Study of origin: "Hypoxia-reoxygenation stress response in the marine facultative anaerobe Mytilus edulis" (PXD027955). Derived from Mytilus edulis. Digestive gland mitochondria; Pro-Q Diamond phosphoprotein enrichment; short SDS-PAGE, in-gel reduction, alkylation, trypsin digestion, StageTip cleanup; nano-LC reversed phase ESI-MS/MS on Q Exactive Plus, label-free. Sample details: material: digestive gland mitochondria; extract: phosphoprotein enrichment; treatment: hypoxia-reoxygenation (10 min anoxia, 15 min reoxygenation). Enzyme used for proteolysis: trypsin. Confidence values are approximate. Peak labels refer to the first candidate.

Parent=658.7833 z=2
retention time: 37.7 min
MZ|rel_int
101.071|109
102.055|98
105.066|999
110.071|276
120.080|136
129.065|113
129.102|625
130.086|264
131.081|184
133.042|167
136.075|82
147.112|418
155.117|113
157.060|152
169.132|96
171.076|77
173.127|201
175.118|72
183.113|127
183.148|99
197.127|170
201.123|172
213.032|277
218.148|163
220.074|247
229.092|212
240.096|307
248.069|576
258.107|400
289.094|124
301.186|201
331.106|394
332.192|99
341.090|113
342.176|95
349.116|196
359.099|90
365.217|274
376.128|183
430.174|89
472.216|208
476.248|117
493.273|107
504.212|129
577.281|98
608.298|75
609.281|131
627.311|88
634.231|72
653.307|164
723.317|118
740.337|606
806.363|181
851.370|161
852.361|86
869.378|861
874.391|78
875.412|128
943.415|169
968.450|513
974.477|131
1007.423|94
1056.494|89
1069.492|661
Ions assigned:
147.112 y1
218.148 y2
365.217 y3
493.273 y4
653.307 y5
740.337 y6
869.378 y7
968.450 y8
1069.492 y9
248.069 b2
349.116 b3
129.102 y1-18
130.086 y1-17
201.123 y2-17
476.248 y4-17
723.317 y6-17
851.370 y7-18
331.106 b3-18
430.174 b4-18
220.074 a2
289.094 int. C[Carbamidomethyl]Q
376.128 int. SC[Carbamidomethyl]Q
101.071 imm(Q)
102.055 imm(E)
120.080 imm(F)
133.042 imm(C(cam))
Suggested sequence: SC[Carbamidomethyl]TVESC[Carbamidomethyl]QFAK
Chance of being right: 0.99
Modifications: carbamidomethylation on C2 and carbamidomethylation on C7
Source protein: carnitine O-palmitoyltransferase (MEDL_21585, A0A8S3RGG0)
Protein positions: 565-575
Observed mass: 1315.552 Da
Order taken from the database: S1-C2